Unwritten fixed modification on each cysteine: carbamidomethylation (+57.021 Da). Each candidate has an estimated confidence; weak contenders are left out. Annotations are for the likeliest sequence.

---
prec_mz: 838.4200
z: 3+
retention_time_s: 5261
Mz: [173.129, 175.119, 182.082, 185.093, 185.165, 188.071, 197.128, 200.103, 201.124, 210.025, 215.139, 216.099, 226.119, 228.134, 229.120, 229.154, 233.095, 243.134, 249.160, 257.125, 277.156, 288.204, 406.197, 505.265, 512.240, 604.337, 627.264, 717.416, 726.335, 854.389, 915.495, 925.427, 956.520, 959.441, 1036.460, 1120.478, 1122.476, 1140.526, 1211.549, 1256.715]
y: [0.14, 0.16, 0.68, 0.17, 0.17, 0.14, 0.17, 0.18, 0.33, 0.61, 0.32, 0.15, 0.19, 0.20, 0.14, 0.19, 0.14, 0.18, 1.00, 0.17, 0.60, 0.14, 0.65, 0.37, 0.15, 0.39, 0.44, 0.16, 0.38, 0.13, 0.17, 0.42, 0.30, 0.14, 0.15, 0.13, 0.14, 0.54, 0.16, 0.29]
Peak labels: 182.08 = y1 +Y, 512.24 = y4 +KSD, 627.26 = y5 +D, 726.34 = y6 +V, 854.39 = y7 +Q, 925.43 = y8 +A, 1140.53 = y10 +SQ, 1211.55 = y11 +A, 277.16 = b2 +YL, 406.20 = b3 +E, 505.27 = b4 +V, 604.34 = b5 +V, 717.42 = b6 +L, 1036.46 = y9-NH3, 915.50 = b8-H2O, 249.16 = a2, 197.13 = int(TL-H2O), 200.10 = int(QA), 201.12 = int(EV-CO), 215.14 = int(TL), 216.10 = int(SQ), 228.13 = int(QV), 229.12 = int(EV), 243.13 = int(LE), 257.13 = int(QQ)
Proposed peptide: YLEVVLN(deam)TLQQASQAQVDKSDY
ID confidence: tentative
Competing matches: YLEVVLNTLQ(deam)QASQAQVDKSDY [doubtful]; YLEVVLNTLQQ(deam)ASQAQVDKSDY [doubtful]; YLEVVLNTLQQASQAQVDKSDY with an M+1 precursor [doubtful]
Protein's organism: Homo sapiens

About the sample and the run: organism=Homo sapiens. Recorded for this sample: material: lung tissue; clinical group: lung adenocarcinoma tumor; method: nanoLC-MS/MS, Q Exactive Plus, data-dependent, label-free. Tandem mass spectra were obtained by HCD.